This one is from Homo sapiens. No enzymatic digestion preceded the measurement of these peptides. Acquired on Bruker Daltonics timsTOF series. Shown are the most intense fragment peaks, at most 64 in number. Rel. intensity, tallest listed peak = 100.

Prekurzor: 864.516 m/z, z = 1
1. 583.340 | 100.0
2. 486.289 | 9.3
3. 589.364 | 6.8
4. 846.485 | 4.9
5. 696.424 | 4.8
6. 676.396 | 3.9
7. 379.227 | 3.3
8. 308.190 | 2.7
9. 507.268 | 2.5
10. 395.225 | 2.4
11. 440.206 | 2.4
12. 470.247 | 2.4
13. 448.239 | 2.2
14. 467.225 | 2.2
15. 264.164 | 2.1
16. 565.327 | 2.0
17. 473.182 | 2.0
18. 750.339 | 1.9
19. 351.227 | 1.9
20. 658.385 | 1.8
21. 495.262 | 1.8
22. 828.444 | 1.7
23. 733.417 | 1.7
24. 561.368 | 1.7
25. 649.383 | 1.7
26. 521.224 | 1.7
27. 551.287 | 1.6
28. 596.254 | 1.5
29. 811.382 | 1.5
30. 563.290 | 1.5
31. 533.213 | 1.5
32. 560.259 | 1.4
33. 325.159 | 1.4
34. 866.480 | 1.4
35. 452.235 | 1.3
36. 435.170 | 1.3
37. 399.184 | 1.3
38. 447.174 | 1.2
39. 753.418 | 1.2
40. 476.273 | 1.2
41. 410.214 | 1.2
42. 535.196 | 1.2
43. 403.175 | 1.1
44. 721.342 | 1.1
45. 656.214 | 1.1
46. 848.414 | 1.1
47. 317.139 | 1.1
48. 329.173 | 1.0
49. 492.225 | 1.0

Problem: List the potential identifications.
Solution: APLPPLSGL
Conf.: firm, 99%

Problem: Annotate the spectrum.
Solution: 583.340: y6, 486.289: y5, 589.364: b6, 696.424: y7, 676.396: b7, 379.227: b4, 308.190: internal-PLP, 395.225: internal-PPLS, 565.327: y6-H2O, 658.385: b7-H2O, 733.417: b8, 561.368: a6